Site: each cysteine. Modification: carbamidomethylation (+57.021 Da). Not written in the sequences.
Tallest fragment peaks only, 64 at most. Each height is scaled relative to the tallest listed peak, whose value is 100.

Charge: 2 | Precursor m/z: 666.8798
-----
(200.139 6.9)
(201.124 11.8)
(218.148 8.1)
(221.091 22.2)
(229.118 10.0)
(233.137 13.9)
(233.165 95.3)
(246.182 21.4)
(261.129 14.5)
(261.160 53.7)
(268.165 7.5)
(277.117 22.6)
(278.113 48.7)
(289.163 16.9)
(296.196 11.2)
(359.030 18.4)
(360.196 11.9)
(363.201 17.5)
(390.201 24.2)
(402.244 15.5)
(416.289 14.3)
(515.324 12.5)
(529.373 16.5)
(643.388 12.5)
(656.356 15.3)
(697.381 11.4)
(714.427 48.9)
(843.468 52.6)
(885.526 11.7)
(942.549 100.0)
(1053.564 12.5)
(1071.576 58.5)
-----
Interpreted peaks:
246.182,y2
416.289,y4
529.373,y5
885.526,y8
942.549,y9
221.091,b2
278.113,b3
Peptide call: YGGIGDQIIAVVK
Probability: 0.99
Calculated monoisotopic mass: 1331.7449 Da
Precursor mass error: +0.1 ppm
Intensity explained: 29%
Cleavages seen: 7 of 12
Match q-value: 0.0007
Neutral mass: 1331.745 Da

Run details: The study's record names Synechococcus sp. and Picosynechococcus sp. PCC 7002. The sample: strain: PCC 7002; material: cells; medium: A+ medium, 37 °C, continuous light; treatment: biotin-phenol 2.5 mM 30 min then H2O2 10 mM 1 min (APEX2 labelling); extract: streptavidin enrichment of biotinylated proteins, on-bead trypsin digest. The proteins were cleaved with trypsin. The measurements were made on Q Exactive HF-X. The peak lists were processed by MaxQuant, which moves fragments of known charge to their 1+ m/z.